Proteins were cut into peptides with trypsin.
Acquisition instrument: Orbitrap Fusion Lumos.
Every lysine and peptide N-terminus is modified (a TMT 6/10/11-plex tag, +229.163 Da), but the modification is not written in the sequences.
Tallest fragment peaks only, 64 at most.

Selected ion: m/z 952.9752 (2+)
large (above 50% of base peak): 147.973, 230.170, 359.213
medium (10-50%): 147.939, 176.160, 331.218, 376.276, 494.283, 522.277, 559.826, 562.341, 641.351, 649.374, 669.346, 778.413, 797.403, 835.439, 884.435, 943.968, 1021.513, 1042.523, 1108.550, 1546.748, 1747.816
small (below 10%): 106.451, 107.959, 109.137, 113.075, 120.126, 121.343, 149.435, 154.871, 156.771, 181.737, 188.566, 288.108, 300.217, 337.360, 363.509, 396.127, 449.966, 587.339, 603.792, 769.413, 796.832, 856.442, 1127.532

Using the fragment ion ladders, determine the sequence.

The precursor ion at m/z 952.9752 carries charge 2+, so its neutral mass is 1903.936 Da.

Start at 19.018 (water plus a proton) and follow the y series from the C-terminus:
y1 376.276: +357.258 = K(+229.16)
y ion 562.341: +186.065 = a gap that fits W, or A + D, or E + G (order open)
y ion 649.374: +87.033 = S
y ion 778.413: +129.039 = E
y ion 835.439: +57.026 = G
y ion 1021.513: +186.074 = W
y ion 1108.550: +87.037 = S
y ion 1546.748: +438.198 = a gap that this step does not resolve
Delta (MH+ - last y): 358.20 = E with the terminal +229.16

For the b series, read from the N-terminus and start from a proton (1.007):
b1 359.213: +358.206 = E with the terminal +229.16
b2 522.277: +163.064 = Y
b3 669.346: +147.069 = F
b4 797.403: +128.057 = Q
b5 884.435: +87.032 = S
b7 1127.532: +243.097 = a gap that fits D + Q, or E + N, or G + W (order open)

So far the sequence reads EYFQSWGES[186.065 Da]K, with masses in place of the unread parts.

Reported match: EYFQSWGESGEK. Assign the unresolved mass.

GE weighs 186.064, for the gap of 186.065.
Whole peptide: calculated 1903.936 Da, measured 1903.936.

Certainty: 99%
Annotation: cleaved tag (230.17); a1 (331.22); b1 (359.21); y1 (376.28); a2 (494.28); b2 (522.28); y3 (562.34); a3 (641.35); y4 (649.37); b3 (669.35); a4 (769.41); y5 (778.41); b4 (797.40); y6 (835.44); a5 (856.44); b5 (884.44); p-H2O(2+) (943.97); y7 (1021.51); y8 (1108.55); b7 (1127.53); y11 (1546.75)